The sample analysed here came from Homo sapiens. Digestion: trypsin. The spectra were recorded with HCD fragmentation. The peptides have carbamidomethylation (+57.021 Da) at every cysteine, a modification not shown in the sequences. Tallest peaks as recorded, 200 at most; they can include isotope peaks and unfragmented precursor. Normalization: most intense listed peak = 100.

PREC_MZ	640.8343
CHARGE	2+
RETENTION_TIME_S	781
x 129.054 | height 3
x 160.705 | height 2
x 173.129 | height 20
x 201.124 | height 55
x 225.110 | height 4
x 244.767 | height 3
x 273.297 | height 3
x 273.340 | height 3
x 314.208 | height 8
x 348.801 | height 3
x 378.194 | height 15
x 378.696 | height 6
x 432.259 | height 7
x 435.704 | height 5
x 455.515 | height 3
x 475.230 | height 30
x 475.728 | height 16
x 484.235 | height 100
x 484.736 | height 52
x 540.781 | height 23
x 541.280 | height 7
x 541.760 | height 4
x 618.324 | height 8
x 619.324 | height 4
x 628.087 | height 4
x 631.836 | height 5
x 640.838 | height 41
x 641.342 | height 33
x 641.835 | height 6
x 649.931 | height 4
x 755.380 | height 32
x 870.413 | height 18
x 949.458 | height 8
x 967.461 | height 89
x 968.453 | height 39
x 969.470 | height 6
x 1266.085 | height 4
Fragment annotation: 432.259 y3; 618.324 y5; 755.380 y6; 378.194 y6 2+; 870.413 y7; 435.704 y7 2+; 967.461 y8; 484.235 y8 2+; 540.781 y9 2+; 201.124 b2; 314.208 b3; 949.458 y8-H2O; 475.230 y8-H2O 2+; 173.129 a2; 631.836 prec-H2O 2+; 640.838 prec 2+; 378.696 y6 2+ isotope; 475.728 y8-H2O 2+ isotope; 484.736 y8 2+ isotope; 541.280 y9 2+ isotope; 619.324 y5 isotope; 641.342 prec 2+ isotope
Putative IDs:
- SIIPN(+0.98)HADKER, 99%
Modified residues: deamidation on N5 | Elemental formula: C54H89N17O19 | Theoretical neutral mass: 1279.6521 Da | Precursor error: +1.5 ppm | Intensity explained: 86% | Bond coverage: 6 of 10 | Protein match: Dual specificity protein phosphatase 7 (DUSP7, Q16829) | Species: Homo sapiens